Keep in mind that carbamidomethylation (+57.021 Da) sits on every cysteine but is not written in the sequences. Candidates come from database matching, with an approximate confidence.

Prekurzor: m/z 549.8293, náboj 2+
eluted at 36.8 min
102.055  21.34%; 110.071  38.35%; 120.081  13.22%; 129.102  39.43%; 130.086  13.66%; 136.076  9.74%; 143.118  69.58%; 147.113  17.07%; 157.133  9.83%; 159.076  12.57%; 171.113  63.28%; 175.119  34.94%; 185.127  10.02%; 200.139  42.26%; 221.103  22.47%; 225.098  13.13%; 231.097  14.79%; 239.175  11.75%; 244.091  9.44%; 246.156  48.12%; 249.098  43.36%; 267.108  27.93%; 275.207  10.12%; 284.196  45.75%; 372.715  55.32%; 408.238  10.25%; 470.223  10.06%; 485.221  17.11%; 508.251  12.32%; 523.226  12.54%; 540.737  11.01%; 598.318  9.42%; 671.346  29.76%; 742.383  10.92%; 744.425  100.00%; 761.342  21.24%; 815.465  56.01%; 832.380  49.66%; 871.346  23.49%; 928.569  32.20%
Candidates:
- AVIAPSGVEKK	0.99
Modifications: none
Formula: C49H87N13O15
Error: -0.4 ppm
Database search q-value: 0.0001
Protein: NADH dehydrogenase [ubiquinone] 1 beta subcomplex subunit 11, mitochondrial (Ndufb11, O09111)
Residues: 34-44
Taxon: Mus musculus
Observed mass: 1097.644 Da
Order not fixed by the main ion series: A1-V2, P5-E9
Peak assignments:
ion	m/z
y1	147.113
y2	275.207
y7	744.425
y7^2+	372.715
y8	815.465
y8^2+	408.238
b2	171.113
b3	284.196
y1-H2O	129.102
y1-NH3	130.086
a2	143.118
internal-PSGVE	470.223
internal-PSGVEK	598.318
imm. E	102.055

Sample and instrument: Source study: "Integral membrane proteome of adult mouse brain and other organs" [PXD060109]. The sample analysed here came from Mus musculus. Recorded for this sample: genotype: wild type; material: spleen; extract: integral membrane fraction (carbonate-extracted); time: adult. Protease used: trypsin.